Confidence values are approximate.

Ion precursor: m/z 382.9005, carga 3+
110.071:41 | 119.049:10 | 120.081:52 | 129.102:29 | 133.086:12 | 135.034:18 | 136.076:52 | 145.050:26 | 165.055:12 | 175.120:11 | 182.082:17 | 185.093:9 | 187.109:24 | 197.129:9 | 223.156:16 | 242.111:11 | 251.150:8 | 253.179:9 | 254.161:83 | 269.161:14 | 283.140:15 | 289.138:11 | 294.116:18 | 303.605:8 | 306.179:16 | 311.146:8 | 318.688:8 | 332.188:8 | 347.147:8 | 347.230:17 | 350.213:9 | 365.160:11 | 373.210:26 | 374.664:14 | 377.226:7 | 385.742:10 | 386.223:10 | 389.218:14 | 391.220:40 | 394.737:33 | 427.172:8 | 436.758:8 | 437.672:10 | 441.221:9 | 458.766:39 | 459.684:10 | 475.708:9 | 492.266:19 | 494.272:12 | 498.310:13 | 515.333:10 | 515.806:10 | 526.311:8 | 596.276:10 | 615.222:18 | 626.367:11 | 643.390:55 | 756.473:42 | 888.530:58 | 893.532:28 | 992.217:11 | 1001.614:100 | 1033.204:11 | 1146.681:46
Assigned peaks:
  110.071 imm(H)
  187.109 b3-H2O^2
  254.161 b2
  373.210 b3-H2O
  377.226 prec-NH3^3
  386.223 b6-NH3^2
  391.220 b3
  394.737 b6^2
  458.766 b7^2
  515.333 y4
  526.311 int(LQRQ)
  626.367 y5-NH3
  643.390 y5
  756.473 y6
  893.532 y7
  1146.681 prec
Possible sequences:
- RPHLQRQLV (near certain, 99%)
Modified residues: none; Calculated monoisotopic mass: 1145.6782 Da; Matched intensity: 39%; Bond coverage: 6 of 8; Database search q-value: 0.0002; Measured neutral mass: 1145.680 Da

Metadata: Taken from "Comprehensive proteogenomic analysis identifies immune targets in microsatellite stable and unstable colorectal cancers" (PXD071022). Sample: Homo sapiens. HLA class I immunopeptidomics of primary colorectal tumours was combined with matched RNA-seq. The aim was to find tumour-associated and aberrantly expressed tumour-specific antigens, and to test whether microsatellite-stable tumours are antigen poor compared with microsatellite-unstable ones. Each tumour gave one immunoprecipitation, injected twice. Digestion enzyme: none used. Instrument | Orbitrap Ascend.